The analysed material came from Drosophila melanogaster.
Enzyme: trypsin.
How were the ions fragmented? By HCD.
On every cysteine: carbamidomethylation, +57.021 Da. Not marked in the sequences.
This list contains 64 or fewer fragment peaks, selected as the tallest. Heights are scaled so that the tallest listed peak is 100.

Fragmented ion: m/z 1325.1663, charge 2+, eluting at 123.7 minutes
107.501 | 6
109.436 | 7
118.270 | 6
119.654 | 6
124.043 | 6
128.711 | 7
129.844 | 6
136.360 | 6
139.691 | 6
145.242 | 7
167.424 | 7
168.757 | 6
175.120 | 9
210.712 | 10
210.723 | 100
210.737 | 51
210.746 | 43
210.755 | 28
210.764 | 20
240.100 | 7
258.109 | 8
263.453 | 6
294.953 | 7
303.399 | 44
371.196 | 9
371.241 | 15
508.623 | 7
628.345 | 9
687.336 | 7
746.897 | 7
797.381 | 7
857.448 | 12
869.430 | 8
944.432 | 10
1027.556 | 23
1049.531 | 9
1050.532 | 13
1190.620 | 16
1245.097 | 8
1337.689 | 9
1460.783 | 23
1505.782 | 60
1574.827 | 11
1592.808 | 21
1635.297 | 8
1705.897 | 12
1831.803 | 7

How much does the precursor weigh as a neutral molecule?
The neutral mass is 2648.318 Da, from (m/z − 1.00728) × 2.

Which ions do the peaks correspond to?
175.120 is y1; 371.241 is y3; 628.345 is y5; 857.448 is y7; 1027.556 is y9; 1190.620 is y10; 1337.689 is y11; 1505.782 is y13; 1592.808 is y14; 1705.897 is y15; 687.336 is b6; 944.432 is b8; 797.381 is b7-H2O; 371.196 is internal QEL

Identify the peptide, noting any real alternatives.
TSQQELQELSPAFYGLQTQEPVR
Estimated probability: 99%

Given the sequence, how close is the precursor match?
theoretical_mz=1325.1614; error=+3.7 ppm.

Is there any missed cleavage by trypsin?
None present.